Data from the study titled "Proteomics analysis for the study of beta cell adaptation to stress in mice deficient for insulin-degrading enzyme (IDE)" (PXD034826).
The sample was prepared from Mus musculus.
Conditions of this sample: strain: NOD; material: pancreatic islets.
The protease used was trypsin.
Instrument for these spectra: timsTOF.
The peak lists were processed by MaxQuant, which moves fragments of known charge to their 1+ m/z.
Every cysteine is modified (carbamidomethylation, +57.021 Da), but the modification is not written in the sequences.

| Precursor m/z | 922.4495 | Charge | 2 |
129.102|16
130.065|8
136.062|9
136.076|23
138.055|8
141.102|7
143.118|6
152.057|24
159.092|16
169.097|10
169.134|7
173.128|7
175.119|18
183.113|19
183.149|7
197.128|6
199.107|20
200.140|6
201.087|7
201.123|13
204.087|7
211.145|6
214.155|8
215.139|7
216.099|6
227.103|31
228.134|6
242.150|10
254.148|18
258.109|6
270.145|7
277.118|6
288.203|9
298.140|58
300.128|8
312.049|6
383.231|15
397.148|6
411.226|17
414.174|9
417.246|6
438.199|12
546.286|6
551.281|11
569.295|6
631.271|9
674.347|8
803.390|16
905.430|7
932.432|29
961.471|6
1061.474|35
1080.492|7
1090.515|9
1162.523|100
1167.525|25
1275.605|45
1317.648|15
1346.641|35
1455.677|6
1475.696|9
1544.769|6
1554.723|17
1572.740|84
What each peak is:
m/z 175.119: y1 +R
m/z 288.203: y2 +L
m/z 417.246: y3 +E
m/z 546.286: y4 +E
m/z 674.347: y5 +Q
m/z 803.390: y6 +E
m/z 932.432: y7 +E
m/z 1061.474: y8 +E
m/z 1162.523: y9 +T
m/z 1275.605: y10 +L
m/z 1346.641: y11 +A
m/z 1475.696: y12 +E
m/z 1572.740: y13 +P
m/z 201.123: b2 +LS
m/z 569.295: b6
m/z 1554.723: y13-H2O
m/z 183.113: b2-H2O
m/z 254.148: b3-H2O
m/z 551.281: b6-H2O
m/z 173.128: a2
m/z 141.102: internal AP-CO
m/z 169.097: internal AP
m/z 197.128: internal LT-H2O
m/z 199.107: internal PE-CO
m/z 201.087: internal EA
m/z 215.139: internal LT
m/z 227.103: internal PE
m/z 258.109: internal EQ
m/z 298.140: internal APE
m/z 411.226: internal PEAL
First choice: LSAPEALTEEEQEELR
P(correct): 99%
Mods: none
Calculated monoisotopic mass: 1842.8847 Da
Source protein: Tumor protein D52 (Tpd52, Q62393)
Taxon: Mus musculus
Residues the ladder does not order: L1-S2